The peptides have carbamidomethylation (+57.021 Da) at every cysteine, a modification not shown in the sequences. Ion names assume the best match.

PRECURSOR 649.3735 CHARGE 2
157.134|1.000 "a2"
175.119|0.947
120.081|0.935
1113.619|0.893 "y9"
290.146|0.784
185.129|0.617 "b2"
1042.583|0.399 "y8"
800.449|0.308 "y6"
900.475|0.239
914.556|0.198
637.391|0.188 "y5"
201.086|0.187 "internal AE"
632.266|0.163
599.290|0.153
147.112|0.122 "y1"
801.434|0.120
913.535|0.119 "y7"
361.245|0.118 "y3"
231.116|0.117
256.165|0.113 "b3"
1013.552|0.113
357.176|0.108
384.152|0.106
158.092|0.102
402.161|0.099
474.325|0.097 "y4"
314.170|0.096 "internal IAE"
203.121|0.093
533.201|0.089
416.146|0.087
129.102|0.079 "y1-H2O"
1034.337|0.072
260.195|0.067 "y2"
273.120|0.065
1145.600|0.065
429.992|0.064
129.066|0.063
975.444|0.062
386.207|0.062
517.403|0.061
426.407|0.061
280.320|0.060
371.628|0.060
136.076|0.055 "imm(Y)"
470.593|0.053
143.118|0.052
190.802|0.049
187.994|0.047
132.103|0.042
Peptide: AIAELYYLTIK - 99%
Modifications: none
Matched intensity: 45%
Cleavages seen: 9 of 10
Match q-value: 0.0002
Precursor neutral mass: 1296.732 Da

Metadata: The study covers Spodoptera frugiperda and Trichoplusia ni. The sample: strain: High Five; material: cells; extract: tryptic peptides, high pH reversed-phase prefractionated; method: MaxQuant Andromeda peak list, HCD FTMS. The protease used was trypsin. The peak lists were processed by MaxQuant, which moves fragments of known charge to their 1+ m/z.